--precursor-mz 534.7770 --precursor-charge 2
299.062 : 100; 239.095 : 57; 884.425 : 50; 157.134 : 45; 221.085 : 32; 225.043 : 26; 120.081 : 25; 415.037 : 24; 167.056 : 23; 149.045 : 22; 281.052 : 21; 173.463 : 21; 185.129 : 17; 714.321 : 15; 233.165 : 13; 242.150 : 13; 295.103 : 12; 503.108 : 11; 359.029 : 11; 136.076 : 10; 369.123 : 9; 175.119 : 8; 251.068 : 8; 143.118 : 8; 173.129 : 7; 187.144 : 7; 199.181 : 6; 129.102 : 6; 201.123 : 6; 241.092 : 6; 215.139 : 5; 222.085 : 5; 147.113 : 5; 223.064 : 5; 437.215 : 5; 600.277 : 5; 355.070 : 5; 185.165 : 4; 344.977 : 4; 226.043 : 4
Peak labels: 175.119 [y1], 437.215 [y3], 600.277 [y4], 714.321 [y5], 884.425 [y7], 185.129 [b2], 242.150 [b3], 157.134 [a2], 120.081 [immonium F], 136.076 [immonium Y]
Ranked matches: {"AIGLNYFDR": 0.99}
Molecular formula: C49H73N13O14
Monoisotopic mass: 1067.5400 Da
Mass error: -0.5 ppm
Matched intensity: 29%
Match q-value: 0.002
Observed mass: 1067.539 Da
Termini: one end was not made by the enzyme
Stretches of unproven order: A1-I2, F7-D8

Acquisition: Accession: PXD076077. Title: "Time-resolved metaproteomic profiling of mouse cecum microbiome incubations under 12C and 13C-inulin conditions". Protease for the digest: trypsin. Acquisition details: instrument Orbitrap Fusion, fragmentation HCD.